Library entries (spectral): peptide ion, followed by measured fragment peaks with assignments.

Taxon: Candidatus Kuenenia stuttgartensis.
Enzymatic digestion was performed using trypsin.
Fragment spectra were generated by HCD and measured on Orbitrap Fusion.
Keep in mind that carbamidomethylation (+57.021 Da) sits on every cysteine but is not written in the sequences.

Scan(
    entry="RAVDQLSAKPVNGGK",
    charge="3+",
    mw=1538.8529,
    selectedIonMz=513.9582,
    mz=[571.324, 129.103, 570.302, 329.184, 442.243, 841.457, 197.130, 857.488, 813.462, 178.054, 683.387, 187.145, 770.419, 169.135, 459.270, 375.201, 699.418, 770.457, 261.157, 655.392, 752.409, 235.109, 270.984, 572.306, 633.335, 147.114, 200.141, 969.552, 272.979, 508.287, 210.026, 554.296, 790.368, 311.173, 130.087, 350.213, 553.312, 327.216, 286.165, 204.135, 849.411, 376.708, 173.471, 474.269, 120.081, 358.175, 376.185, 429.247, 368.194, 312.157, 160.044, 385.714, 136.076, 793.363, 507.957, 742.424, 447.270, 285.655, 823.448, 212.042, 840.462, 762.377, 706.389, 215.140],
    intensity=[1.000, 0.885, 0.857, 0.675, 0.541, 0.415, 0.385, 0.311, 0.284, 0.272, 0.264, 0.263, 0.240, 0.189, 0.179, 0.162, 0.159, 0.140, 0.137, 0.132, 0.126, 0.123, 0.121, 0.121, 0.115, 0.108, 0.102, 0.100, 0.100, 0.099, 0.097, 0.082, 0.082, 0.079, 0.078, 0.076, 0.076, 0.073, 0.072, 0.068, 0.067, 0.063, 0.062, 0.062, 0.060, 0.060, 0.060, 0.059, 0.058, 0.056, 0.056, 0.053, 0.052, 0.050, 0.049, 0.049, 0.049, 0.043, 0.043, 0.043, 0.043, 0.042, 0.041, 0.041],
    ann=["y6", "y1-H2O", "b5", "QLS internal", "b4", "b8", "PV internal", "y9", "a8", "", "b6", "", "b7", "PV-CO internal", "", "y4", "y7", "y8", "y3", "a6", "b7-H2O", "", "", "", "", "y1", "AK internal", "b9", "", "p-NH3^3+", "", "y6-NH3", "", "PVN internal", "y1-NH3", "y7^2+", "", "b3", "y6^2+", "y2", "", "b7-H2O^2+", "", "y5", "", "y4-NH3", "", "y9^2+", "PVNG internal", "", "", "b7^2+", "", "", "p-H2O^3+", "a7", "", "b5^2+", "b8-H2O", "", "y9-NH3", "", "", ""]
)
Assignment confidence: 99%

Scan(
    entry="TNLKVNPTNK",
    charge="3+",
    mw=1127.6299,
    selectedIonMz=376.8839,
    mz=[129.103, 459.258, 672.371, 261.157, 200.140, 573.302, 147.114, 362.205, 216.099, 129.067, 157.134, 136.076, 226.120, 441.247, 230.133, 130.087, 800.467, 310.178, 400.737, 173.470, 339.204, 313.152, 244.131, 183.114, 171.077, 295.142, 372.190, 568.264, 440.253, 242.188, 171.114, 442.232, 181.098, 155.119, 199.109, 322.178, 175.120, 569.344, 277.156, 209.093, 198.088, 438.273, 550.254, 556.275, 198.125, 455.300, 422.242, 297.194, 552.317, 214.120, 223.497, 252.172, 556.349, 555.292, 521.311, 228.136, 342.215, 331.163, 314.136, 329.184, 270.128, 199.072, 183.150, 344.194],
    intensity=[1.000, 0.543, 0.290, 0.257, 0.215, 0.201, 0.198, 0.180, 0.173, 0.161, 0.161, 0.134, 0.132, 0.131, 0.131, 0.122, 0.118, 0.102, 0.092, 0.091, 0.089, 0.088, 0.088, 0.088, 0.086, 0.081, 0.074, 0.071, 0.070, 0.068, 0.067, 0.062, 0.062, 0.061, 0.059, 0.058, 0.058, 0.058, 0.057, 0.056, 0.056, 0.053, 0.052, 0.052, 0.051, 0.051, 0.048, 0.046, 0.046, 0.042, 0.041, 0.041, 0.041, 0.041, 0.039, 0.039, 0.039, 0.038, 0.038, 0.038, 0.038, 0.038, 0.037, 0.037],
    ann=["y1-H2O", "y4", "y6", "y2", "NL-CO internal", "y5", "y1", "y3", "b2", "", "", "", "", "y4-H2O", "y4^2+", "y1-NH3", "y7", "", "y7^2+", "", "", "NPT internal", "y2-NH3", "", "", "NPT-H2O internal", "", "", "b4-NH3", "LK internal", "PT-CO internal", "y4-NH3", "PT-H2O internal", "", "PT internal", "", "", "", "", "", "b2-H2O", "", "", "y5-NH3", "", "NLKV internal", "", "", "", "VN internal", "", "", "b5", "y5-H2O", "", "NL internal", "KVN internal", "", "", "b3", "", "b2-NH3", "", "y3-H2O"]
)
Assignment confidence: 99%

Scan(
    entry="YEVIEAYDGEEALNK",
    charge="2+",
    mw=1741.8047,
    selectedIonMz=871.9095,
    mz=[293.115, 210.027, 178.054, 392.184, 1238.559, 1109.517, 1038.479, 265.120, 519.032, 1351.644, 875.415, 760.388, 136.076, 445.279, 261.157, 1450.714, 574.323, 185.166, 160.044, 1220.549, 246.081, 149.078, 131.570, 173.469, 159.178, 374.242, 170.354, 229.120, 192.016, 196.526, 139.907, 182.739, 229.220, 182.724, 131.553, 211.927, 182.734, 248.720, 636.627, 170.345, 1204.663, 270.753, 248.663, 296.016, 229.163, 166.087, 342.205, 212.042, 229.228, 213.161, 270.817, 139.922, 123.931, 139.903, 123.943, 270.845, 358.166, 159.186, 324.880, 182.745, 324.784, 324.867, 196.481, 211.934],
    intensity=[1.000, 0.721, 0.511, 0.470, 0.406, 0.403, 0.318, 0.294, 0.282, 0.263, 0.229, 0.210, 0.186, 0.140, 0.106, 0.097, 0.096, 0.094, 0.093, 0.092, 0.091, 0.089, 0.082, 0.081, 0.080, 0.079, 0.079, 0.078, 0.076, 0.073, 0.073, 0.072, 0.071, 0.070, 0.070, 0.070, 0.068, 0.067, 0.066, 0.066, 0.065, 0.065, 0.064, 0.064, 0.064, 0.063, 0.063, 0.063, 0.063, 0.062, 0.062, 0.061, 0.061, 0.061, 0.060, 0.060, 0.060, 0.060, 0.059, 0.059, 0.059, 0.059, 0.058, 0.058],
    ann=["b2", "", "", "b3", "y11", "y10", "y9", "a2", "", "y12", "y8", "y7", "Imm-Y", "y4", "y2", "y13", "y5", "VI-CO internal", "", "y11-H2O", "", "", "", "", "", "y3", "", "EV internal", "", "", "", "", "", "", "", "", "", "", "", "", "", "", "", "", "", "", "EVI internal", "", "", "VI internal", "", "", "", "", "", "", "", "", "", "", "", "", "", ""]
)
Assignment confidence: 99%